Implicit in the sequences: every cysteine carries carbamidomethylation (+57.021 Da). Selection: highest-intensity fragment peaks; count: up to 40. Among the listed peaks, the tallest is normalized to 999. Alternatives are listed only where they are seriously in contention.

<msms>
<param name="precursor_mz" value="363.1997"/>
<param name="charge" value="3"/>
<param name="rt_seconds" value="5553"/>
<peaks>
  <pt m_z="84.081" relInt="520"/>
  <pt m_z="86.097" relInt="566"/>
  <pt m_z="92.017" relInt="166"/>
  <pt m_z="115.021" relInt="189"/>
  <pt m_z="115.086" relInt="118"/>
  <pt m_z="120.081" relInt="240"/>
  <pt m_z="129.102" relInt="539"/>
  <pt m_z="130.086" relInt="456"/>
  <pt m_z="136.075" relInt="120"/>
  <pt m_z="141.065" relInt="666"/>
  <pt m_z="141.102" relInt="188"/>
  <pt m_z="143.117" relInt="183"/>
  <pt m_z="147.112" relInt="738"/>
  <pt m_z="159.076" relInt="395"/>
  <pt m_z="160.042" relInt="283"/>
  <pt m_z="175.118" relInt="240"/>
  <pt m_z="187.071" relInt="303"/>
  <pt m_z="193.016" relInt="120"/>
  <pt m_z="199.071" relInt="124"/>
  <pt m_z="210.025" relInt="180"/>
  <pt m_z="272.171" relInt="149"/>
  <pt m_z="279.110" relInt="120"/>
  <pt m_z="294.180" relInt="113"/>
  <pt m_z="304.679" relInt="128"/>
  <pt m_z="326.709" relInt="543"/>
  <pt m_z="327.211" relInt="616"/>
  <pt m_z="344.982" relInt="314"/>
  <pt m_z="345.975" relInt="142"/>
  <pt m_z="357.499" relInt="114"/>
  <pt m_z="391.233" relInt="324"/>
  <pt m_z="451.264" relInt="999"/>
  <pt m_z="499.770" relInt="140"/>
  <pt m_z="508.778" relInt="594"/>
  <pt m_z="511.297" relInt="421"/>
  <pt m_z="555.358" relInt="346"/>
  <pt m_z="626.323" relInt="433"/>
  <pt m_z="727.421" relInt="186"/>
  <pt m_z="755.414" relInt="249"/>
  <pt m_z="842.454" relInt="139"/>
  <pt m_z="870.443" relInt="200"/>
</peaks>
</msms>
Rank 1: ADGSRPLPFK
Probability: 0.99
Other contenders: none close
Modifications: none; Chemical formula: C49H78N14O14; Precursor error: -4.5 ppm; Backbone bonds with an ion: 5 of 9; Order taken from the database: G3-L7
Ion assignments: 147.112 is y1; 294.180 is y2; 391.233 is y3; 451.264 is y8 2+; 508.778 is y9 2+; 187.071 is b2; 129.102 is y1-H2O; 130.086 is y1-NH3; 499.770 is y9-H2O 2+; 159.076 is a2; 84.081 is immonium K-NH3; 86.097 is immonium L/I; 120.081 is immonium F

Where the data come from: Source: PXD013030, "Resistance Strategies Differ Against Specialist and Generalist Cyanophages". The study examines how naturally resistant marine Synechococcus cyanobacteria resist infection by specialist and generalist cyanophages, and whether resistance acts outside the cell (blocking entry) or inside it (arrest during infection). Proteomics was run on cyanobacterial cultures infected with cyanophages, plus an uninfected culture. Experimental condition: organism: Synechococcus; treatment: cyanophage infection. The proteins underwent trypsin digestion. Instrument = Q Exactive; fragmentation = HCD.